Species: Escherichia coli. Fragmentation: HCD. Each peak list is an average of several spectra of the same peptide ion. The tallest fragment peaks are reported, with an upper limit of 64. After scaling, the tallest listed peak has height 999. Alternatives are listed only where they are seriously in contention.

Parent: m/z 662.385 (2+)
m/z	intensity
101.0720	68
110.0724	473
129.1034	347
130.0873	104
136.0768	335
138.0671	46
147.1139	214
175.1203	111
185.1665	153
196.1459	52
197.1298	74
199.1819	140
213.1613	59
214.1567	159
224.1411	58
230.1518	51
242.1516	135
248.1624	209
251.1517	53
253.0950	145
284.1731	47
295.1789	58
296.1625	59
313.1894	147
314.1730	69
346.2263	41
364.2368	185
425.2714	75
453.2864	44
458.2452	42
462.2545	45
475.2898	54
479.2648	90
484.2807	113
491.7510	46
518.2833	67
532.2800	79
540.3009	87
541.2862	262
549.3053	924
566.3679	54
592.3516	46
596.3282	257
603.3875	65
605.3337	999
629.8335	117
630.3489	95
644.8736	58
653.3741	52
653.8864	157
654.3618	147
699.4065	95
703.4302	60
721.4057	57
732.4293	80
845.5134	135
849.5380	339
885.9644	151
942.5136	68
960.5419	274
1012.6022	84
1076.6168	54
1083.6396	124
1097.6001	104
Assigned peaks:
y1 +K 147.11
y2 +T 248.16
y4 +NI 475.29
y5 +K 603.39
y6 +E 732.43
y7 +I 845.51
y8 +D 960.54
y9 +H 1097.60
y9^2 549.31
b3 +LLH 364.24
b4 +D 479.26
b5 +I 592.35
b9 1076.62
y1-H2O 129.10
y1-NH3 130.09
y2-H2O 230.15
y9-H2O^2 540.30
b3-H2O 346.23
a2 199.18
internal LH 251.15
internal HD 253.10
imm. H 110.07
Best candidate: LLHDIEKNITK - 99%
Modifications: none; Molecular formula: C59H102N16O18; Calculated mass: 1322.7558 Da; Bond coverage: 8 of 10; Protein: Uncharacterized tRNA/rRNA methyltransferase LasT (lasT, P37005); Stretches of unproven order: N8-I9